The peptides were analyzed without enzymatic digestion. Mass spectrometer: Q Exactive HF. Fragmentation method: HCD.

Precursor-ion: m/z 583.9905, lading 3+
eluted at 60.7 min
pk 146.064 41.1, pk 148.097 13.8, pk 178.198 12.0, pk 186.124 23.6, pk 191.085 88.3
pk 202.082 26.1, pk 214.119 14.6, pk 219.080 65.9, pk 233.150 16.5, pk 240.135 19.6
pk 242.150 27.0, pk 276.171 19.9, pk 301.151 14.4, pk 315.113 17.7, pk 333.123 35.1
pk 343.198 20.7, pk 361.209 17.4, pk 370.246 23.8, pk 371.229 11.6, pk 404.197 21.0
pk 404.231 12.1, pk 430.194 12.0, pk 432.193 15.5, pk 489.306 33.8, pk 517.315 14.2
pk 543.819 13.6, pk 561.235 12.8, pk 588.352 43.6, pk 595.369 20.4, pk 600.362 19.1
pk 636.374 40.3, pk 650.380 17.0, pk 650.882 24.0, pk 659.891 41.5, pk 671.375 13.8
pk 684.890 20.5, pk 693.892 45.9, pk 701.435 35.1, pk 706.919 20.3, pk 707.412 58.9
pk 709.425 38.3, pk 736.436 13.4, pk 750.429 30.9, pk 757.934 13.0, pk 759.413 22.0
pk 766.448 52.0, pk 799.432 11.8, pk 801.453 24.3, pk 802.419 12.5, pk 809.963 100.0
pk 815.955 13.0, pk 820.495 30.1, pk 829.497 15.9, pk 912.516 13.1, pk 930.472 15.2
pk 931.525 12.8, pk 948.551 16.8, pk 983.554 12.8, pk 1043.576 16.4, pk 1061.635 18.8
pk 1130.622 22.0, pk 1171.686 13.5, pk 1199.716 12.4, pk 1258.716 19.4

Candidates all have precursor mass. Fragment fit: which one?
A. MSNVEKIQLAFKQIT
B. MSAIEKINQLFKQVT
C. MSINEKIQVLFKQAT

A, namely MSNVEKIQLAFKQIT. b and y ions with a match: 21 for A, 4 for B and 7 for C.

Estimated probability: 99%
Fragment matches: 233.150 y2, 361.209 y3, 489.306 y4, 636.374 y5, 707.412 y6, 820.495 y7, 948.551 y8, 1061.635 y9, 595.369 y10 2+, 659.891 y11 2+, 709.425 y12 2+, 766.448 y13 2+, 809.963 y14 2+, 219.080 b2, 333.123 b3, 432.193 b4, 561.235 b5, 802.419 b7, 930.472 b8, 759.413 b13 2+, 815.955 b14 2+, 343.198 y3-H2O, 931.525 y8-NH3, 650.882 y11-H2O 2+, 757.934 y13-NH3 2+, 801.453 y14-NH3 2+, 315.113 b3-H2O, 191.085 a2, 404.197 a4, 186.124 internal-NV-CO, 202.082 internal-SN, 214.119 internal-NV, 242.150 internal-IQ, 276.171 internal-FK, 301.151 internal-SNV, 370.246 internal-KIQ, 371.229 internal-EKI, 404.231 internal-FKQ, 430.194 internal-SNVE, 517.315 internal-FKQI